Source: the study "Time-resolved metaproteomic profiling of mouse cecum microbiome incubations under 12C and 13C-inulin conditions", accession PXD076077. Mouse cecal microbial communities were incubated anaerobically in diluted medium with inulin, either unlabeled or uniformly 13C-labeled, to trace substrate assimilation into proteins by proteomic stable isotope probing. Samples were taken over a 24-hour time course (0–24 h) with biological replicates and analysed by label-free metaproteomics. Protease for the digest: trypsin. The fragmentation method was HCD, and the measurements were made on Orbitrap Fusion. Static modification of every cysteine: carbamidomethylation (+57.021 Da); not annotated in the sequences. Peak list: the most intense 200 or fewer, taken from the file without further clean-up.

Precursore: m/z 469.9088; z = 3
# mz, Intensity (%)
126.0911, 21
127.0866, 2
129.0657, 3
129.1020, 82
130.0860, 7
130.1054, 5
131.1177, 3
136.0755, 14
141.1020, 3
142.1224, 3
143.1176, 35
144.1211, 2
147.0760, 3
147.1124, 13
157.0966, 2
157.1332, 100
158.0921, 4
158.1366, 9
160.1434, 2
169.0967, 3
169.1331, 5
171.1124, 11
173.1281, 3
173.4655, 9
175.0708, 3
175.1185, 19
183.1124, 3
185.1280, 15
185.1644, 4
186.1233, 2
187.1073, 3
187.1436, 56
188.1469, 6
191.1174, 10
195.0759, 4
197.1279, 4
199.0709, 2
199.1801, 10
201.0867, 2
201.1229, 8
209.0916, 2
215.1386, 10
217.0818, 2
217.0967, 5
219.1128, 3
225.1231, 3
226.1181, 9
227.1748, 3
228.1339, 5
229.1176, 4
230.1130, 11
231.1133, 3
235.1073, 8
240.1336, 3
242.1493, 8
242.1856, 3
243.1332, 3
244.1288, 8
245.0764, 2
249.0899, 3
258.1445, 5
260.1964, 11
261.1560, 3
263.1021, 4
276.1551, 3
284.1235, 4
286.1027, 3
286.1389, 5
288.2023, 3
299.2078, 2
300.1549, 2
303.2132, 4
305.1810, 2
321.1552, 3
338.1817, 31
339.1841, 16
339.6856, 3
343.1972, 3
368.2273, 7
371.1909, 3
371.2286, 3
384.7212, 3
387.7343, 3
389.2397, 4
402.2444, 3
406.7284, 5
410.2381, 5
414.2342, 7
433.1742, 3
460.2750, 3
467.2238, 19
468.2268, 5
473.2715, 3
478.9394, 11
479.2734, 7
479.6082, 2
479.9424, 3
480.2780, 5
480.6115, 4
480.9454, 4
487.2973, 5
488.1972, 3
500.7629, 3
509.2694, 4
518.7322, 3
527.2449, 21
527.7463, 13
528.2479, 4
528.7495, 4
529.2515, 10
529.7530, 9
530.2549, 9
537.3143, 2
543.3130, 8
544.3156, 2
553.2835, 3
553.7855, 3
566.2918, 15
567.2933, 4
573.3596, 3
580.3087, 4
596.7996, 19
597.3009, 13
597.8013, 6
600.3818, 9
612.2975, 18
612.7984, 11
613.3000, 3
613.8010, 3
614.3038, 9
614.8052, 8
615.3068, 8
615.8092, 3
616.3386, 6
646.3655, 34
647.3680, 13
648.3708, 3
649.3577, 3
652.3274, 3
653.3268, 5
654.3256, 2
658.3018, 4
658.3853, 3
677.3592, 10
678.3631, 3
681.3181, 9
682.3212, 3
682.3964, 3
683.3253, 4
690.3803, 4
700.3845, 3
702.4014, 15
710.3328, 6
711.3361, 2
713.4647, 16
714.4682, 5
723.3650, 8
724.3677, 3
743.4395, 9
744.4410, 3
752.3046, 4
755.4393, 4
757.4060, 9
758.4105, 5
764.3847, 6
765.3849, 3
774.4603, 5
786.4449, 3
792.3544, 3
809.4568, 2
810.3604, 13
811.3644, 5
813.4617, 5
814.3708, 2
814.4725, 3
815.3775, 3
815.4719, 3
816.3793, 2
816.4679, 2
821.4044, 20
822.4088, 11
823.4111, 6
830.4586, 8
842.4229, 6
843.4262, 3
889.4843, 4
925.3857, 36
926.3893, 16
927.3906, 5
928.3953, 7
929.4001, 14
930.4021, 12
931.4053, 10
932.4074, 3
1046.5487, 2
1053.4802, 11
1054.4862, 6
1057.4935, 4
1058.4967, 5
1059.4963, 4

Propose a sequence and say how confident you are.
AIGIKDEDVEYR (firm)

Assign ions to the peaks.
157.13 is a2; 925.39 is y7; 338.18 is y2; 527.24 is y8²⁺; 175.12 is y1; 467.22 is y3; 612.30 is y10²⁺; 926.39 is y7 M+1; 339.18 is y2 M+1; 566.29 is y4; 185.13 is b2; 136.08 is imm(Y); 527.75 is y8²⁺ M+1; 810.36 is y6; 1053.48 is y8; 612.80 is y10²⁺ M+1; 681.32 is y5; 158.14 is a2 M+1; 242.15 is b3; 414.23 is int GIKD; 1054.49 is y8 M+1; 842.42 is b8; 811.36 is y6 M+1; 468.23 is y3 M+1; 927.39 is y7 M+2; 567.29 is y4 M+1; 528.75 is y8²⁺ M+3; 528.25 is y8²⁺ M+2; 158.09 is y1-NH3; 613.80 is y10²⁺ M+3; 518.73 is y8-NH3²⁺; 682.32 is y5 M+1; 488.20 is int KDED; 613.30 is y10²⁺ M+2; 792.35 is y6-H2O; 321.16 is y2-NH3; 843.43 is b8 M+1; 299.21 is int GIK

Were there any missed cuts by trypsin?
1: after K5.

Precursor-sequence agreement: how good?
Calculated m/z 469.9087 implies an error of +0.3 ppm.